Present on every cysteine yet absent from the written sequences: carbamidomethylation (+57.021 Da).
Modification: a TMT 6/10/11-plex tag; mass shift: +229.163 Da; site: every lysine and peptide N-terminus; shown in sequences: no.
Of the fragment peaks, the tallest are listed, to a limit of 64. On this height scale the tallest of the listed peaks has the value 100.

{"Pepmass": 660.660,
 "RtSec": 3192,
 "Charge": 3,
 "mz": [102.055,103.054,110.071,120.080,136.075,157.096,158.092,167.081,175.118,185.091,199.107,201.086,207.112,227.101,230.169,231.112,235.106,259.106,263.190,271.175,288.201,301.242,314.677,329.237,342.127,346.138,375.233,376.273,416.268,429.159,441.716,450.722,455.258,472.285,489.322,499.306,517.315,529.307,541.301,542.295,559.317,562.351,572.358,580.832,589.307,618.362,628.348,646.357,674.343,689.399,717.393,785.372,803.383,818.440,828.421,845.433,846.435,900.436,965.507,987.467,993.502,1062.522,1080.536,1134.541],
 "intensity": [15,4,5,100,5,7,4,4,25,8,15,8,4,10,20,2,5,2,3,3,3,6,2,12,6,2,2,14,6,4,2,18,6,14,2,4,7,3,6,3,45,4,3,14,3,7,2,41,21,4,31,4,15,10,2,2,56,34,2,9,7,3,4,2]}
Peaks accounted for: 102.055 = imm E, 120.080 = imm F, 157.096 = SP-CO internal, 158.092 = y1-NH3, 167.081 = SP-H2O internal, 175.118 = y1, 185.091 = SP internal, 199.107 = PE-CO internal, 201.086 = EA internal, 207.112 = FS-CO internal, 227.101 = PE internal, 230.169 = whole tag, 235.106 = FS internal, 271.175 = y2-NH3, 288.201 = y2, 301.242 = a1, 329.237 = b1, 342.127 = PED internal, 375.233 = y3, 416.268 = b2, 429.159 = SPED internal, 441.716 = y8-H2O²⁺, 450.722 = y8²⁺, 455.258 = y4-NH3, 472.285 = y4, 489.322 = a3, 499.306 = b3-H2O, 517.315 = b3, 541.301 = y5-H2O, 542.295 = y5-NH3, 559.317 = y5, 618.362 = a4, 628.348 = b4-H2O, 646.357 = b4, 674.343 = y6, 689.399 = a5, 717.393 = b5, 785.372 = y7-H2O, 803.383 = y7, 818.440 = a6, 828.421 = b6-H2O, 846.435 = b6, 900.436 = y8, 965.507 = a7, 987.467 = y9, 993.502 = b7, 1062.522 = b8-H2O, 1080.536 = b8, 1134.541 = y10
ID: VSTEAEFSPEDSPSIR [0.99]
Modified residues: only the fixed ones
Elemental formula: C82[13C]4H135N20[15N]O32
Calculated monoisotopic mass: 1978.9687 Da
Share of listed intensity explained: 90%
Cleavages seen: 15 of 15
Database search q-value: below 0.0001
Organism: Mus musculus
Neutral mass: 1978.958 Da
Order not fixed by the main ion series: none

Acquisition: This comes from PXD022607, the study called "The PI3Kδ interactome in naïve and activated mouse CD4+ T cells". The sample was taken from Mus musculus. The sample: material: CD4+ T cell blasts; extract: streptavidin affinity purification; mixed: p110δ-AviTag vs control pull-down, unstimulated vs TCR-stimulated. The peptides come from proteins digested with trypsin. Instrument used: Q Exactive Plus. Fragmentation used: HCD.